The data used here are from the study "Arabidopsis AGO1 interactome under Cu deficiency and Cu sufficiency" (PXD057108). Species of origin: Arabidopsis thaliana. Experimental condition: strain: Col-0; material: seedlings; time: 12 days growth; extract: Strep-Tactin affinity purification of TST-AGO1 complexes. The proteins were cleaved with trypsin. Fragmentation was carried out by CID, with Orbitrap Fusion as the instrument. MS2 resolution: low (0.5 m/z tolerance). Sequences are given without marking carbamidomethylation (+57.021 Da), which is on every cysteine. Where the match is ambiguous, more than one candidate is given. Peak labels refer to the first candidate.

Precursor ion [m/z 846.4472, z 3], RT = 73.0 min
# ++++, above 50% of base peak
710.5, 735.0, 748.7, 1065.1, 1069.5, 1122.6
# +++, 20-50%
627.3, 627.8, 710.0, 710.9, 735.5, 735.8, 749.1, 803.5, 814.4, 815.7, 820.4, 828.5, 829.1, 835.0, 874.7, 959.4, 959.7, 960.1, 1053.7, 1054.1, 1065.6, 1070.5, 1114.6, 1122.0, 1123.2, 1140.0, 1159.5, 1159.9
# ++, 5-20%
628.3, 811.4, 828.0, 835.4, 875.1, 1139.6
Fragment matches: [(814.4, "y7"), (1114.6, "y10"), (735.0, "y13++"), (803.5, "y14++"), (874.7, "y16++"), (959.4, "y18++"), (1065.1, "y20++"), (1122.0, "y21++"), (748.7, "y21+++"), (1069.5, "b10"), (1140.0, "b21++"), (1070.5, "b10 iso1")]
Top candidate: FFDPLGLAADPEKTAQLQLAEIK and a sodium ion in place of a proton (+21.982 Da), position not fixed by the fragments (low, 40%); or other (low, 60%)
Measured neutral mass: 2536.320 Da